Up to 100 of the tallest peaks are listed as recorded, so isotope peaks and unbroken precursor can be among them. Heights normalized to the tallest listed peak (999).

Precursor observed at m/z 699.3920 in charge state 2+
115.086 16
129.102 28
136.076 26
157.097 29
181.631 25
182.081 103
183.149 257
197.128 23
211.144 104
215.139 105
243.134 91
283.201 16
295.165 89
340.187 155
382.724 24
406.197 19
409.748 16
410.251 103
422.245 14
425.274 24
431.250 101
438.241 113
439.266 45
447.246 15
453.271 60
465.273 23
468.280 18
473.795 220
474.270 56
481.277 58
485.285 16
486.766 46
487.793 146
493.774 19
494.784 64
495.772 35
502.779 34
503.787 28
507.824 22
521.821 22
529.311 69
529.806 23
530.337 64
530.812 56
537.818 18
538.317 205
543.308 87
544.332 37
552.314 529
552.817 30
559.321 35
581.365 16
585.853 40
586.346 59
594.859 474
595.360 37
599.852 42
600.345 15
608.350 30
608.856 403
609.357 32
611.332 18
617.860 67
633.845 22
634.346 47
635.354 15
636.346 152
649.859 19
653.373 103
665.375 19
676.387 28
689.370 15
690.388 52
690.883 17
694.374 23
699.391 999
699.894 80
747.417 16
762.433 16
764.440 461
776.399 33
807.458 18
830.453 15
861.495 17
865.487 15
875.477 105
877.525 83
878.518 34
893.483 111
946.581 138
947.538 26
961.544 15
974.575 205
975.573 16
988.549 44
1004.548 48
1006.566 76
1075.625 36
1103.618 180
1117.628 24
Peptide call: VGPRPEKPIEIY, probability 0.99
Modifications: none
Molecular formula: C65H104N16O18
Calculated monoisotopic mass: 1396.7715 Da
Precursor error: -1.4 ppm
Share of listed intensity explained: 63%
Bonds covered: 9 of 11
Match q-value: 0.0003
Peptide ends: one end was not made by the enzyme
Fragment assignments: 699.391 precursor^2; 552.314 b10^2; 764.440 b7; 608.856 b11^2; 183.149 internal PI-28; 974.575 b9; 1103.618 b10; 340.187 internal PIE; 636.346 b6; 487.793 b9^2; 946.581 a9; 215.139 internal IE-28; 211.144 internal PI; 182.081 y1; 410.251 b4; 431.250 b8^2; 243.134 internal IE; 295.165 y2; 543.308 b10-18^2; 699.894 precursor^2+i; 453.271 internal PIEI; 690.388 precursor-18^2; 634.346 y5; 599.852 b11-18^2; 1075.625 a10; 609.357 b11^2+i; 552.817 b10^2+i; 608.350 a6; 157.097 b2; 129.102 a2; 136.076 imm Y; 382.724 b7^2; 694.374 internal PEKPIE; 649.859 y11^2; 406.197 y3-18; 468.280 internal EKPI; 690.883 precursor-18^2+i; 861.495 b8; 975.573 b9+i; 762.433 y6; 747.417 b7-17; 635.354 y5+i; 600.345 b11-17^2; 422.245 b8-18^2

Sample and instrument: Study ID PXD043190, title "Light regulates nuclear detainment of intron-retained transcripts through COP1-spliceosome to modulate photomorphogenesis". The biological source of the sample is Arabidopsis thaliana. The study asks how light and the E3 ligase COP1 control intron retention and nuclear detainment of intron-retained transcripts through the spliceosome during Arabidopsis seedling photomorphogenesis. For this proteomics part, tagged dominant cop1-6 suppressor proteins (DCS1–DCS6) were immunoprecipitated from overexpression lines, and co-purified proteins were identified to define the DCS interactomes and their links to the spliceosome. Sample conditions: genotype: DCS2 overexpression (YFP tag); treatment: immunoprecipitation bait DCS2 (YFP tag). Protein digestion was performed with trypsin. Instrument = Orbitrap Fusion; fragmentation = HCD.